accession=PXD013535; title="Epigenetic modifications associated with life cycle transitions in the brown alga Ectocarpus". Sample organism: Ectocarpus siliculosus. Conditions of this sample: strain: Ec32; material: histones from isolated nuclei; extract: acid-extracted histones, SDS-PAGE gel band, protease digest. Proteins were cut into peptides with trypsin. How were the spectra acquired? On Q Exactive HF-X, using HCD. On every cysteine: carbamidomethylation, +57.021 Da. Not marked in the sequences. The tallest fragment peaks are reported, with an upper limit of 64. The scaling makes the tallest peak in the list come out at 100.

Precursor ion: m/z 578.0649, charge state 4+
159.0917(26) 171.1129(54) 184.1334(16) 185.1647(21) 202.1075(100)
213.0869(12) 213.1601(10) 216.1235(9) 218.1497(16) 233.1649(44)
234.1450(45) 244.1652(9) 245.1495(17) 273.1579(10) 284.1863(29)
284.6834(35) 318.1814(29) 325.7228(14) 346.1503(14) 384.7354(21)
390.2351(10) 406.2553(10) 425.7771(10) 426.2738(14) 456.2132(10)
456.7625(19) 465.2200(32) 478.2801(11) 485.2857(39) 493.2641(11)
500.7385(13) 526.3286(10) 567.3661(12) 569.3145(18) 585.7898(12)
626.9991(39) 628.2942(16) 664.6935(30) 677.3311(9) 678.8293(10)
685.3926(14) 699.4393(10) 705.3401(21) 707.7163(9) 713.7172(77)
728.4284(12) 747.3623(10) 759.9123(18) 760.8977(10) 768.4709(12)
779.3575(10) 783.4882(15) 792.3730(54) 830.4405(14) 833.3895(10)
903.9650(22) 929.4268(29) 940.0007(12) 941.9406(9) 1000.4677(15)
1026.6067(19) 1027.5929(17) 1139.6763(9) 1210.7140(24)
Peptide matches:
1. AVFIGRPVLWGLAHSGEEGVSK (confidence 0.99)
Modified residues: none
Calculated monoisotopic mass: 2308.2328 Da
Mass error: -1.0 ppm
Intensity explained: 42%
Bonds covered: 11 of 21
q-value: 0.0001
Protein: Glycolate Oxidase (GOX, D8LDI6)
Species: Ectocarpus siliculosus
Neutral mass: 2308.230 Da
Peak labels:
713.72,y20^3
171.11,b2
792.37,y8
234.15,y2
627.00,y18^3
465.22,y9^2
664.69,y19^3
318.18,b3
929.43,y9
159.09,W immonium
705.34,y7
185.16,internal VL-CO
1000.47,y10
500.74,y10^2
585.79,y12^2
940.00,y18^2
213.16,internal VL
678.83,y13^2
456.21,y9-H2O^2
390.24,y4
1139.68,b10